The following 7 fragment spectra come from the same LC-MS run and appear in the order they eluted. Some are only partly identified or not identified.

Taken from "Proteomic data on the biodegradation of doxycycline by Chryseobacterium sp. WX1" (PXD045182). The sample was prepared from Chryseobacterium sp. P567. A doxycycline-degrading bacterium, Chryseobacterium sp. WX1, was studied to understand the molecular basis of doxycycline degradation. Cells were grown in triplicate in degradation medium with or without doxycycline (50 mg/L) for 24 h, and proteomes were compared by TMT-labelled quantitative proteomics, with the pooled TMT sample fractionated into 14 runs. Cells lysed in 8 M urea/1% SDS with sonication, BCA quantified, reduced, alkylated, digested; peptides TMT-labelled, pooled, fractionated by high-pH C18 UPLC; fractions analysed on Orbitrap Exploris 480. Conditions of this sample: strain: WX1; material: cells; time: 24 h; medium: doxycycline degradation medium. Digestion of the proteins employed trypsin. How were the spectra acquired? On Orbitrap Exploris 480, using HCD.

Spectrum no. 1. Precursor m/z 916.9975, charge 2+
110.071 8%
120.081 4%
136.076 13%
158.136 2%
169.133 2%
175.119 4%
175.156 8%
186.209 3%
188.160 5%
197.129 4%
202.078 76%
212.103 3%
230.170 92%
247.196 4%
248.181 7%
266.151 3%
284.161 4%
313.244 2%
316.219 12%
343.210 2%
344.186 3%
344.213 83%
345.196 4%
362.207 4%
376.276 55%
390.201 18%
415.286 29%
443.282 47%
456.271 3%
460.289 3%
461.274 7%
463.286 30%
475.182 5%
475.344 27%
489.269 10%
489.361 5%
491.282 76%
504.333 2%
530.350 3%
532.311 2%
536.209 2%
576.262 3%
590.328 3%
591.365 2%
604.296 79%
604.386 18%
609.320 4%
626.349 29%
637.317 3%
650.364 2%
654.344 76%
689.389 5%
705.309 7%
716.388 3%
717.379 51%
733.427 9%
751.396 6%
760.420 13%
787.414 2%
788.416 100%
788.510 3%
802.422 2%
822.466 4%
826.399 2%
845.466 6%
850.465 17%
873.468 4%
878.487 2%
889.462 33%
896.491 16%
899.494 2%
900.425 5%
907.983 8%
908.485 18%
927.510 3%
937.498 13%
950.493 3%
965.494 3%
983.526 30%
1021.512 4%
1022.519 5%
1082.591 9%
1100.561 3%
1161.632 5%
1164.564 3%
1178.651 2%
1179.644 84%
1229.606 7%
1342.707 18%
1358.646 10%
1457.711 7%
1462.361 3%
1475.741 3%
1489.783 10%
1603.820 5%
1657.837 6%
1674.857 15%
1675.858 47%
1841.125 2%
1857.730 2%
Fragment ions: 376.28 -> y1+; 475.34 -> y2+; 604.39 -> y3+; 733.43 -> y4+; 896.49 -> y5+; 983.53 -> y6+; 1082.59 -> y7+; 1179.64 -> y8+; 590.33 -> y8++; 1342.71 -> y9+; 1489.78 -> y10+; 344.21 -> b1+; 491.28 -> b2+; 654.34 -> b3+; 751.40 -> b4+; 850.47 -> b5+; 937.50 -> b6+; 1100.56 -> b7+; 1229.61 -> b8+; 1358.65 -> b9+; 1457.71 -> b10+; 878.49 -> y5-H2O+; 1161.63 -> y8-H2O+; 637.32 -> b3-NH3+; 316.22 -> a1+; 463.29 -> a2+; 626.35 -> a3+; 822.47 -> a5+; 907.98 -> p-H2O++; 908.49 -> p-NH3++; 169.13 -> int(PV-CO); 197.13 -> int(PV); 266.15 -> int(PVS-H2O); 284.16 -> int(PVS); 576.26 -> int(PVSYE); 705.31 -> int(PVSYEE); 120.08 -> imm. F; 136.08 -> imm. Y; 230.17 -> cleaved tag
Proposed peptides:
#1 (tmt)-NFYPVSYEEVK(tmt) 99%
Formula: C81[13C]8H131N15[15N]2O24
Calculated monoisotopic mass: 1831.9762 Da
Precursor error: +2.3 ppm
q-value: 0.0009

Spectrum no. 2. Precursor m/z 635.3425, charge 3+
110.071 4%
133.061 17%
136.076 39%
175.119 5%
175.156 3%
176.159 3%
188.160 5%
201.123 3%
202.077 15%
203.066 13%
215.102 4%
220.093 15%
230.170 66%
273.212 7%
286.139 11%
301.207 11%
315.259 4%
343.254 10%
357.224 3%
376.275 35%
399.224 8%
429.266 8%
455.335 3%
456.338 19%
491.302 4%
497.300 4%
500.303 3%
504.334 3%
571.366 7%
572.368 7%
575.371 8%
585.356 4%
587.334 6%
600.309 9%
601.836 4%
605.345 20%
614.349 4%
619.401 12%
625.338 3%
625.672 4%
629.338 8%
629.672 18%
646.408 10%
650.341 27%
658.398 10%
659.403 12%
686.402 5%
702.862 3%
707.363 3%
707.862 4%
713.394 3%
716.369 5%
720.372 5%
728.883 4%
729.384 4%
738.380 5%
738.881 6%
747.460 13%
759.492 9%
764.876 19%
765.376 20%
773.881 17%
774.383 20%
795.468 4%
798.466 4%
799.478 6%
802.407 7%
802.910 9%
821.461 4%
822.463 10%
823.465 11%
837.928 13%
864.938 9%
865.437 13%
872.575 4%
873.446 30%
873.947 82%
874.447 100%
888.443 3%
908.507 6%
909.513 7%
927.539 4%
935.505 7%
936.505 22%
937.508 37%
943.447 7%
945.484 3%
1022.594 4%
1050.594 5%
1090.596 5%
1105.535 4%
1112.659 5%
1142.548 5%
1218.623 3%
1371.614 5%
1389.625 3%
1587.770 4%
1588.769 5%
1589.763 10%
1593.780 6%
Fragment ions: none
Proposed peptides: unassigned

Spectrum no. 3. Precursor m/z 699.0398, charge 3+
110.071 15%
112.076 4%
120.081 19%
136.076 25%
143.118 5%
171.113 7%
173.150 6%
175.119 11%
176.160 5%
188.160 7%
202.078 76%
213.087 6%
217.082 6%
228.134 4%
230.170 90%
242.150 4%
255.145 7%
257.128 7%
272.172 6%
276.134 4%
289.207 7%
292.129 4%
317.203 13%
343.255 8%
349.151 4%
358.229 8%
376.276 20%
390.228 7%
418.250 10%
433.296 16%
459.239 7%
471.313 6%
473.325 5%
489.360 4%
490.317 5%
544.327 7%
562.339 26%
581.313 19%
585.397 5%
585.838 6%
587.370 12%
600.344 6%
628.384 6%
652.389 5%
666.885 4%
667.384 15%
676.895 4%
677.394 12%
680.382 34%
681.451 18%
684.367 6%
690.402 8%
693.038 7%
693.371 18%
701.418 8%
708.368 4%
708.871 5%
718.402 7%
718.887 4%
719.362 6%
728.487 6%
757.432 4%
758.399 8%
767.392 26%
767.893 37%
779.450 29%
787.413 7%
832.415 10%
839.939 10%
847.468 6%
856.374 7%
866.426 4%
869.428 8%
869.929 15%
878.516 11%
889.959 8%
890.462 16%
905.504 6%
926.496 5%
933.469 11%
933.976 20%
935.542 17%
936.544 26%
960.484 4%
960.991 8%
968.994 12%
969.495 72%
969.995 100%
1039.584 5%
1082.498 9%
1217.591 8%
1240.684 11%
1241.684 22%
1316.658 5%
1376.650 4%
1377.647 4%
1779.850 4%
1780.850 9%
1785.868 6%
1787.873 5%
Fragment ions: 376.28 -> y1+; 433.30 -> y2+; 562.34 -> y3+; 1217.59 -> y9+; 1316.66 -> y10+; 708.37 -> y11++; 889.96 -> y14++; 317.20 -> b1+; 418.25 -> b2+; 581.31 -> b3+; 680.38 -> b4+; 779.45 -> b5+; 878.52 -> b6+; 935.54 -> b7+; 544.33 -> y3-H2O+; 289.21 -> a1+; 652.39 -> a4+; 693.04 -> p-H2O+++; 693.37 -> p-NH3+++; 349.15 -> int(QYG); 136.08 -> imm. Y; 230.17 -> cleaved tag; 708.87 -> y11++ isotope; 890.46 -> y14++ isotope
Proposed peptides:
#1 (tmt)-STYVVVGLQYGDEGK(tmt) and a sodium ion in place of a proton (+21.982 Da), position not fixed by the fragments 90%

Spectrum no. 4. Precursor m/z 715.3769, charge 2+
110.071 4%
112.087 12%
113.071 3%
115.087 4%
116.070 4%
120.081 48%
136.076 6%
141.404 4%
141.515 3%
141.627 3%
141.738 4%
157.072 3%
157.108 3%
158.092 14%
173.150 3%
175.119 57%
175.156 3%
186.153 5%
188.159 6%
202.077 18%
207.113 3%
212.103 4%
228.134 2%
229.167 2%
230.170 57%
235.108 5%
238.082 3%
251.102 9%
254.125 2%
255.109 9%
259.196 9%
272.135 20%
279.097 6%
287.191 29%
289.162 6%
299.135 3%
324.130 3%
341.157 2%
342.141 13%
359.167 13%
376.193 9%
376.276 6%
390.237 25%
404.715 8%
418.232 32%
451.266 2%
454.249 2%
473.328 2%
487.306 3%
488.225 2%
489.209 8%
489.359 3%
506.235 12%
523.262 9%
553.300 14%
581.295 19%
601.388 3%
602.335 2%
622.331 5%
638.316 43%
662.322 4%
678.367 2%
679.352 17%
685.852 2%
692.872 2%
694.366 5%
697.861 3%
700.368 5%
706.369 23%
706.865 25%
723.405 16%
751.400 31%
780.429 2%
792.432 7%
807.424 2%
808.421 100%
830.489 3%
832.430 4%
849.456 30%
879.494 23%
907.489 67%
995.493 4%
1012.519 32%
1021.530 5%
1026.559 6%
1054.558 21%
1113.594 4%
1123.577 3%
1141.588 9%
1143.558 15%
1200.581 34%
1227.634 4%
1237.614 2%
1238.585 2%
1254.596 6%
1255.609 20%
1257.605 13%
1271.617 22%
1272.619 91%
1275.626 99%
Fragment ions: 175.12 -> y1+; 289.16 -> y2+; 376.19 -> y3+; 523.26 -> y4+; 622.33 -> y5+; 679.35 -> y6+; 792.43 -> y7+; 849.46 -> y8+; 1012.52 -> y9+; 1143.56 -> y10+; 287.19 -> b1+; 418.23 -> b2+; 581.30 -> b3+; 638.32 -> b4+; 751.40 -> b5+; 808.42 -> b6+; 907.49 -> b7+; 1054.56 -> b8+; 1141.59 -> b9+; 157.11 -> y1-H2O+; 158.09 -> y1-NH3+; 272.14 -> y2-NH3+; 359.17 -> y3-NH3+; 506.24 -> y4-NH3+; 662.32 -> y6-NH3+; 832.43 -> y8-NH3+; 995.49 -> y9-NH3+; 1123.58 -> b9-H2O+; 1237.61 -> b10-H2O+; 259.20 -> a1+; 390.24 -> a2+; 553.30 -> a3+; 723.41 -> a5+; 780.43 -> a6+; 879.49 -> a7+; 1026.56 -> a8+; 1113.59 -> a9+; 706.37 -> p-H2O++; 706.87 -> p-NH3++; 207.11 -> int(FS-CO); 228.13 -> int(GLG); 235.11 -> int(FS); 112.09 -> imm. R-NH3; 120.08 -> imm. F; 136.08 -> imm. Y; 230.17 -> cleaved tag
Proposed peptides:
#1 (tmt)-GMYGLGVFSNR 99%
Formula: C61[13C]4H101N16[15N]O17S
Calculated monoisotopic mass: 1428.7387 Da
Precursor error: +0.4 ppm
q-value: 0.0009

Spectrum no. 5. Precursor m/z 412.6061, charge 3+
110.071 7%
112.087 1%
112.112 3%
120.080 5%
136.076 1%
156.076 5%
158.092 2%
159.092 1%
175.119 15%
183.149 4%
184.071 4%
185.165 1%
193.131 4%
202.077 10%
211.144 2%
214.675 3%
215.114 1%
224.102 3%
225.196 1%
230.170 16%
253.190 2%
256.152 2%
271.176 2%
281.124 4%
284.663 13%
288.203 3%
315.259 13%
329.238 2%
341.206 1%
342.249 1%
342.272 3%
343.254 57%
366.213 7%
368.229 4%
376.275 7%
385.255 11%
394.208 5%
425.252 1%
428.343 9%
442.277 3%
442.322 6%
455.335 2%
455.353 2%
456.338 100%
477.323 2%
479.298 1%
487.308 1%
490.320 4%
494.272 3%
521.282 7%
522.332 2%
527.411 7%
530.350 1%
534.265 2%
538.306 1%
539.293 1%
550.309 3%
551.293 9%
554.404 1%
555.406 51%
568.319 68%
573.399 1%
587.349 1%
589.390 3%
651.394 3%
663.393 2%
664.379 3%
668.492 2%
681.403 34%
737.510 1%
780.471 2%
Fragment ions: 175.12 -> y1+; 288.20 -> y2+; 385.26 -> y3+; 193.13 -> y3++; 442.28 -> y4+; 256.15 -> y5++; 568.32 -> y6+; 284.66 -> y6++; 681.40 -> y7+; 341.21 -> y7++; 780.47 -> y8+; 343.25 -> b1+; 456.34 -> b2+; 555.41 -> b3+; 668.49 -> b4+; 158.09 -> y1-NH3+; 271.18 -> y2-NH3+; 368.23 -> y3-NH3+; 425.25 -> y4-NH3+; 494.27 -> y5-NH3+; 550.31 -> y6-H2O+; 551.29 -> y6-NH3+; 663.39 -> y7-H2O+; 664.38 -> y7-NH3+; 315.26 -> a1+; 428.34 -> a2+; 527.41 -> a3+; 183.15 -> int(PI-CO); 184.07 -> int(GS(-h2o)G); 211.14 -> int(PI); 224.10 -> int(S(-h2o)GP); 281.12 -> int(GS(-h2o)GP); 112.09 -> imm. R-NH3; 230.17 -> cleaved tag
Proposed peptides:
#1 (tmt)-IIVLGS(-h2o)GPIR 90%
Formula: C55[13C]4H103N14[15N]O13
Calculated monoisotopic mass: 1234.7964 Da
Precursor error: +0.0 ppm
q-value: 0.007

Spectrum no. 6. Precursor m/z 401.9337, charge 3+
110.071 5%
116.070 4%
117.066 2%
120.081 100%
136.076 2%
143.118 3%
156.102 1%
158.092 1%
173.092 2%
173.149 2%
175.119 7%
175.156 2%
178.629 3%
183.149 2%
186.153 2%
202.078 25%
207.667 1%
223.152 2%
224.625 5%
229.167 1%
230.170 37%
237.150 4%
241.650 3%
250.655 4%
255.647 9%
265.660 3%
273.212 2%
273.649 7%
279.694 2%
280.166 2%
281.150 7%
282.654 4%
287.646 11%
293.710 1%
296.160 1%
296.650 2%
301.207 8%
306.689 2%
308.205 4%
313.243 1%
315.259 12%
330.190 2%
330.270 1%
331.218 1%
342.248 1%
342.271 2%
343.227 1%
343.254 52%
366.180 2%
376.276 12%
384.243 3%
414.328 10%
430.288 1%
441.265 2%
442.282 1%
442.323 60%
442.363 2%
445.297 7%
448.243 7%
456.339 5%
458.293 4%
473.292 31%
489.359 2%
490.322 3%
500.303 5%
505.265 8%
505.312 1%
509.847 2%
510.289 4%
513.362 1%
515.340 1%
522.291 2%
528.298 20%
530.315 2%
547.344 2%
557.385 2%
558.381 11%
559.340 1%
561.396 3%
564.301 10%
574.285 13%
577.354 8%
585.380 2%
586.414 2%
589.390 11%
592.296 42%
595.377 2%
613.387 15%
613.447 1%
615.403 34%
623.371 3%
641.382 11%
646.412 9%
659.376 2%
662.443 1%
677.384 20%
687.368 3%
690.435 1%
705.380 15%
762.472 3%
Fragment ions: 376.28 -> y1+; 445.30 -> y2+; 223.15 -> y2++; 558.38 -> y3+; 279.69 -> y3++; 615.40 -> y4+; 308.21 -> y4++; 762.47 -> y5+; 343.25 -> b1+; 442.32 -> b2+; 589.39 -> b3+; 646.41 -> b4+; 315.26 -> a1+; 414.33 -> a2+; 561.40 -> a3+; 120.08 -> imm. F; 230.17 -> cleaved tag
Proposed peptides:
#1 (tmt)-LVFGLS(-h2o)K(tmt) 90%
Formula: C53[13C]8H100N10[15N]2O12
Calculated monoisotopic mass: 1202.7793 Da
Precursor error: -0.0 ppm
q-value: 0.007

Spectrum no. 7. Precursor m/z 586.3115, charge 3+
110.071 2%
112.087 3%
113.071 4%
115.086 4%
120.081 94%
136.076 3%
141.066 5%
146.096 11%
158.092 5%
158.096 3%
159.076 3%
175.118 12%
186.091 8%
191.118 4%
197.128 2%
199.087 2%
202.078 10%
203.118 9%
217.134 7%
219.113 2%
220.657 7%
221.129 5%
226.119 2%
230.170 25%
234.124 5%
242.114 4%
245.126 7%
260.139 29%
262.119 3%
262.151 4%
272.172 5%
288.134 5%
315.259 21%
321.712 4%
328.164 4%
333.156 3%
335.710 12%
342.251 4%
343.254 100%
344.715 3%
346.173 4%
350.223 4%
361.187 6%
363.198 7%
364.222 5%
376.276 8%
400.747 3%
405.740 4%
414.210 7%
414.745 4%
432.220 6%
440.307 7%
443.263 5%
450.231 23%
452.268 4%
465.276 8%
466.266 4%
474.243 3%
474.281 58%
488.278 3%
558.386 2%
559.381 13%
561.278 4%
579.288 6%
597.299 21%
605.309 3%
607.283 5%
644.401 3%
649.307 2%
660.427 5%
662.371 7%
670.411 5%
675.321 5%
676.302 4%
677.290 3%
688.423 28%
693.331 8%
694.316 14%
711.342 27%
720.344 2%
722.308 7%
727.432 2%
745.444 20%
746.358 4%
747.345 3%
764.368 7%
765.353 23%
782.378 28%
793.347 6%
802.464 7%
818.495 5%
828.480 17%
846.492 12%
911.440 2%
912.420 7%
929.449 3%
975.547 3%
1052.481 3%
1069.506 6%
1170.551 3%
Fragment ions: 175.12 -> y1+; 262.15 -> y2+; 363.20 -> y3+; 450.23 -> y4+; 597.30 -> y5+; 711.34 -> y6+; 782.38 -> y7+; 929.45 -> y8+; 1069.51 -> y10+; 1170.55 -> y11+; 343.25 -> b1+; 440.31 -> b2+; 688.42 -> b4+; 745.44 -> b5+; 828.48 -> b6+; 975.55 -> b7+; 158.09 -> y1-NH3+; 245.13 -> y2-NH3+; 346.17 -> y3-NH3+; 432.22 -> y4-H2O+; 579.29 -> y5-H2O+; 693.33 -> y6-H2O+; 694.32 -> y6-NH3+; 764.37 -> y7-H2O+; 765.35 -> y7-NH3+; 911.44 -> y8-H2O+; 912.42 -> y8-NH3+; 1052.48 -> y10-NH3+; 670.41 -> b4-H2O+; 727.43 -> b5-H2O+; 315.26 -> a1+; 559.38 -> a3+; 660.43 -> a4+; 113.07 -> int(GT(-h2o)-CO); 141.07 -> int(GT(-h2o)); 159.08 -> int(TG); 191.12 -> int(FA-CO); 219.11 -> int(FA); 234.12 -> int(NF-CO); 242.11 -> int(TGT(-h2o)); 262.12 -> int(NF); 288.13 -> int(GT(-h2o)F); 333.16 -> int(FAN); 112.09 -> imm. R-NH3; 120.08 -> imm. F; 230.17 -> cleaved tag
Proposed peptides:
#1 (tmt)-IPFTGT(-h2o)FANFSTSR 90%
Formula: C79[13C]4H122N19[15N]O22
Calculated monoisotopic mass: 1755.9147 Da
Precursor error: -1.2 ppm
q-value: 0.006